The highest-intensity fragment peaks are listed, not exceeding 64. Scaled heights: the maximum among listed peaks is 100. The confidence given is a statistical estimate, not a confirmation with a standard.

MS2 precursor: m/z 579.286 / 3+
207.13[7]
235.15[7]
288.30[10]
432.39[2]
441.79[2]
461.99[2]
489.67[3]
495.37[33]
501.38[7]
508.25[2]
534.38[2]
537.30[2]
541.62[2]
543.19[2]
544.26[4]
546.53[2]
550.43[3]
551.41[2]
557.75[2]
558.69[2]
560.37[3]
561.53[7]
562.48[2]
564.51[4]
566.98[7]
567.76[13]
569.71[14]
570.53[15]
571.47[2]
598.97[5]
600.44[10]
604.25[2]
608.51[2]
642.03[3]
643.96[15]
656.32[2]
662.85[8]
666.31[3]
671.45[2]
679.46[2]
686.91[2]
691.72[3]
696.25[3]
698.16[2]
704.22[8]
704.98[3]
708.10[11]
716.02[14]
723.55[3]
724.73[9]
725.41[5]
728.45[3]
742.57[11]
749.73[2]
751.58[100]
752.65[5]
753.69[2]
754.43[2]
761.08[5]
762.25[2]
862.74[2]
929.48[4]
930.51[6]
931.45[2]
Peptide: SFSQSGFLLHNDDIR [secure, 99%]
Modified residues: none
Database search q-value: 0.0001
Protein match: NADH dehydrogenase [ubiquinone] 1 alpha subcomplex assembly factor 3 (A0A8W8HVX4)
Observed mass: 1734.836 Da
Peak assignments: a2 = 207.13 | b2 = 235.15 | y2 = 288.30 | y7(2+) = 441.79 | y13-18(3+) = 495.37 | b5 = 537.30 | y10(2+) = 600.44 | y11(2+) = 643.96 | y12(2+) = 708.10 | b13-18(2+) = 716.02 | b13(2+) = 724.73 | y13-18(2+) = 742.57 | y13(2+) = 751.58

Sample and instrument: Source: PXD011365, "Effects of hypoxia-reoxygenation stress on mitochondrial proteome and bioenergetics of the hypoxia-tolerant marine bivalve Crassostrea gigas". Biological source: Magallana gigas. The sample: material: gill mitochondria; extract: phosphoprotein-enriched mitochondrial proteins. Protease for the digest: trypsin. Fragment masses are of low resolution, good to about 0.5 m/z.